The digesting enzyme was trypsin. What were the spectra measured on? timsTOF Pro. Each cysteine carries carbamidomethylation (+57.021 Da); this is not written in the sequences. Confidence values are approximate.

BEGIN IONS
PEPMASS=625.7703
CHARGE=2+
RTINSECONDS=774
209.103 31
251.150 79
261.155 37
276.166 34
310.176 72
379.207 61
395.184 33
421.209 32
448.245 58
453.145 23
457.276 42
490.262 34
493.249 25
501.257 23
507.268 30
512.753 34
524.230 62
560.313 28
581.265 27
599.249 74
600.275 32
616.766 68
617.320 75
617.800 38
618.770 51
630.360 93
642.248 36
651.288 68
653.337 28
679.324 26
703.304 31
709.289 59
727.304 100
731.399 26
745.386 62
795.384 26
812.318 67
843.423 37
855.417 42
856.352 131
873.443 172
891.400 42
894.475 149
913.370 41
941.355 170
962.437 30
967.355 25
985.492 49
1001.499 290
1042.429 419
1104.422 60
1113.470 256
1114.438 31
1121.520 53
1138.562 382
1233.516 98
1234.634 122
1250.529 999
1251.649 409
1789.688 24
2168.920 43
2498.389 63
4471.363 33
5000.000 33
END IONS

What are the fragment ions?
310.176 y2 +YK | 599.249 y4 +CE | 727.304 y5 +Q | 856.352 y6 +E | 1042.429 y7 +W | 1113.470 y8 +A | 209.103 b2 +HA | 395.184 b3 +W | 524.230 b4 +E | 812.318 b6 +QC | 941.355 b7 +E | 1104.422 b8 +Y | 421.209 y3-H2O | 709.289 y5-H2O | 616.766 parent-H2O^2+ | 1250.529 parent | 453.145 internal CEY

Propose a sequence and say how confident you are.
HAWEQCEYK
Conf.: confident, 99%